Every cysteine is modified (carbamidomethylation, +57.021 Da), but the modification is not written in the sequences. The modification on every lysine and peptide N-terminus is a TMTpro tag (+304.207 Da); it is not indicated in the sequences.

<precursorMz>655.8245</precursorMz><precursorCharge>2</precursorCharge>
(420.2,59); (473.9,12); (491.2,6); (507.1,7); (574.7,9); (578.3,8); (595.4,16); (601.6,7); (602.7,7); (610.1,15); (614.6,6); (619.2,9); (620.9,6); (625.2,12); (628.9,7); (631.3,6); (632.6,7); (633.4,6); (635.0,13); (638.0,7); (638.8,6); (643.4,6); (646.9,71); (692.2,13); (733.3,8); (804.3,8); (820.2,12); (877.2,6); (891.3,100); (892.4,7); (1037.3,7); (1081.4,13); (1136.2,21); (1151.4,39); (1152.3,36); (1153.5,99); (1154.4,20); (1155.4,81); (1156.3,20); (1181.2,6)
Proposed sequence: DSANQGCVR
Probability: 0.99
Mods: only the fixed ones | Calculated monoisotopic mass: 1309.6369 Da | Precursor error: -1.9 ppm | Share of listed intensity explained: 43% | Bonds covered: 8 of 8 | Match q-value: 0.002 | Protein's organism: Homo sapiens | Neutral mass: 1309.634 Da | Stretches of unproven order: none
Peak labels:
b1: 420.2
y4: 491.2
b2: 507.1
b3: 578.3
y5: 619.2
parent-H2O++: 646.9
b4: 692.2
y6: 733.3
y7: 804.3
b5: 820.2
b6: 877.2
y8: 891.3
y8 M+1: 892.4
b7: 1037.3
b8: 1136.2

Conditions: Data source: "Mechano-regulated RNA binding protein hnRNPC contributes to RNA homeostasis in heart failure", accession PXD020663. Sample organism: Homo sapiens. Proteolytic enzyme: trypsin. MS2 spectra: CID, acquired on Orbitrap Fusion Lumos. Expect fragment mass errors of up to 0.5 m/z.